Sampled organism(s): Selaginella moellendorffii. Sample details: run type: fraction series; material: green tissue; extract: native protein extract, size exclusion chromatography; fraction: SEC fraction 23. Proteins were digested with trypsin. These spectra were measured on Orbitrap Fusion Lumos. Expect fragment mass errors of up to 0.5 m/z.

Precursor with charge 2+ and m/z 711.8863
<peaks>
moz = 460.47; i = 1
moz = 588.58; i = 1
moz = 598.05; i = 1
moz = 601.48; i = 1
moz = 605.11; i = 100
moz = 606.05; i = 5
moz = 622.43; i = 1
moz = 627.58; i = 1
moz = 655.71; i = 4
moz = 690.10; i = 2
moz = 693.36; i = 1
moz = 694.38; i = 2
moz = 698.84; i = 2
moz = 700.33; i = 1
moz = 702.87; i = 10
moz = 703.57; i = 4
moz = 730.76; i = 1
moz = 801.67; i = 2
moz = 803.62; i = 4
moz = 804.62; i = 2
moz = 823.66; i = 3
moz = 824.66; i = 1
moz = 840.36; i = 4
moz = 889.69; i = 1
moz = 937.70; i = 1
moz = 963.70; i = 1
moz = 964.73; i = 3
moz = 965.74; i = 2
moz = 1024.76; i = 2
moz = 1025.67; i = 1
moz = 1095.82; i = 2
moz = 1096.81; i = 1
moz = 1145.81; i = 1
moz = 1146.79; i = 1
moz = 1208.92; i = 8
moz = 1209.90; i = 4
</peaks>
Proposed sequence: ITPFYNVQDVVK, 99%
PTMs: none | Molecular formula: C67H103N15O19 | Error: +1.8 ppm | Intensity explained: 73% | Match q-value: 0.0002 | Source protein: Acetylornithine deacetylase (SELMODRAFT_82518, D8R107) | Organism: Selaginella moellendorffii | Observed mass: 1421.758 Da | Order taken from the database: P3-F4, N6-Q8, D9-K12
Annotation: y4 at 460.47 | y7 +NVQ at 801.67 | y8 +Y at 964.73 | y10 +PF at 1208.92 | y10++ at 605.11 | y11++ +T at 655.71 | b8 at 963.70 | prec-H2O++ at 702.87 | y8 13C at 965.74 | y10 13C at 1209.90